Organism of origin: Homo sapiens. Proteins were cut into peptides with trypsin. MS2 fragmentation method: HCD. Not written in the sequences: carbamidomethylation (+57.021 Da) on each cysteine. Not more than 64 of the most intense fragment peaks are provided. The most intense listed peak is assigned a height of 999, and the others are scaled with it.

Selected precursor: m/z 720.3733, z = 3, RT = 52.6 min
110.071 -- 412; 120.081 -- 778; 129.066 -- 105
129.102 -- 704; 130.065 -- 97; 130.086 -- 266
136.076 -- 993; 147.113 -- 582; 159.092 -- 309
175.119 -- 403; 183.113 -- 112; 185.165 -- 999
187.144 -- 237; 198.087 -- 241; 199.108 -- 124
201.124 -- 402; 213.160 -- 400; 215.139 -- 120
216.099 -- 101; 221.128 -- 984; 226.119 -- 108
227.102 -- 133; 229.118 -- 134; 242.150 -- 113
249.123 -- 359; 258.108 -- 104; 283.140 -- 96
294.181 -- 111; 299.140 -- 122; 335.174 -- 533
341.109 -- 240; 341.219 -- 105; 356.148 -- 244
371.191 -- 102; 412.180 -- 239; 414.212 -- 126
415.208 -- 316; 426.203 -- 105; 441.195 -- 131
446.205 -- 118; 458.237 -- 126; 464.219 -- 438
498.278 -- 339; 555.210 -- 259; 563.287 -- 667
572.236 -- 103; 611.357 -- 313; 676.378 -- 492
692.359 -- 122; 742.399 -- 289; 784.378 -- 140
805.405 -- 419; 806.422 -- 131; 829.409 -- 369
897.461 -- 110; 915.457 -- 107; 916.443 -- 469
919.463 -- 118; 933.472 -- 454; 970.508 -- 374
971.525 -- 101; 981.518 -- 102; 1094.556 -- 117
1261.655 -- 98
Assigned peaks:
147.11,y1 +K
335.17,y3 +GM
464.22,y4 +E
563.29,y5 +V
676.38,y6 +I
805.41,y7 +E
933.47,y8 +Q
1261.66,y11 +NTL
213.16,b2 +VI
341.22,b3 +Q
784.38,b8
897.46,b9 +I
129.10,y1-H2O
130.09,y1-NH3
446.21,y4-H2O
915.46,y8-H2O
916.44,y8-NH3
458.24,y8-H2O++
1094.56,b11-H2O
185.17,a2
371.19,internal-LQE
Candidate: VIQGDGVDINTLQEIVEGMK via the M+1 peak
Conf.: 0.90
Modified residues: none; Bond coverage: 11 of 19; Protein: Nicotinamide phosphoribosyltransferase (NAMPT, P43490); Location: 350-369; Precursor neutral mass: 2158.098 Da (M+1 peak); Residues the ladder does not order: V1-I2, G4-D8, N10-L12, G18-M19